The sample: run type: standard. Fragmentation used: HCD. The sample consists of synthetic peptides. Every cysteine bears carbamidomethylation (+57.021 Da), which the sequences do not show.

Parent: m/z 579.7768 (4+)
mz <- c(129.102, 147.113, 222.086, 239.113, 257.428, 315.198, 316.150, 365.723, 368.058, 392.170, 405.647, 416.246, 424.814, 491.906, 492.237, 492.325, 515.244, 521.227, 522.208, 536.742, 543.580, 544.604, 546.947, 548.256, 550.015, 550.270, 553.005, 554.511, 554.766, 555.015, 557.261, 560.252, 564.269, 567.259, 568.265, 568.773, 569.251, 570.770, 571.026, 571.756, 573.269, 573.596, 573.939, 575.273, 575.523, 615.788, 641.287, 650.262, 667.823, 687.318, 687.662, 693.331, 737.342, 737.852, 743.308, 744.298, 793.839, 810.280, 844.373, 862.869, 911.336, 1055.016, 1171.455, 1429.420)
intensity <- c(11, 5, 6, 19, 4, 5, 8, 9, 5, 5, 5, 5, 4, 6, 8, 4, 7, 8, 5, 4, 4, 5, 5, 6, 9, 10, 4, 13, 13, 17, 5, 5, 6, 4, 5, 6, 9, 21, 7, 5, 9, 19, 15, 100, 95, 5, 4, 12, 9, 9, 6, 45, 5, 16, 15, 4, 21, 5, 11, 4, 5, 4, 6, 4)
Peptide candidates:
1) THKIIHTGEKPYTCEECGR [highly likely, 90%]
PTMs: only the fixed ones
Molecular formula: C97H154N30O32S2
Calculated monoisotopic mass: 2315.0787 Da
Mass error: -0.3 ppm
Backbone bonds with an ion: 9 of 18
Order not shown by the fragments: K3-H6, G8-K10, P11-Y12, C17-R19
Ion assignments: y(3) (392.170) | y(5) (650.262) | y(6) (810.280) | y(6)(2+) (405.647) | y(7) (911.336) | y(9) (1171.455) | y(12)(2+) (743.308) | y(13)(2+) (793.839) | y(17)(3+) (693.331) | y(18)(4+) (554.511) | b(2) (239.113) | b(6)(2+) (365.723) | b(7)(2+) (416.246) | p-18(4+) (575.273) | p-17(4+) (575.523) | y(18)(4+) M+1 (554.766) | y(18)(4+) M+2 (555.015)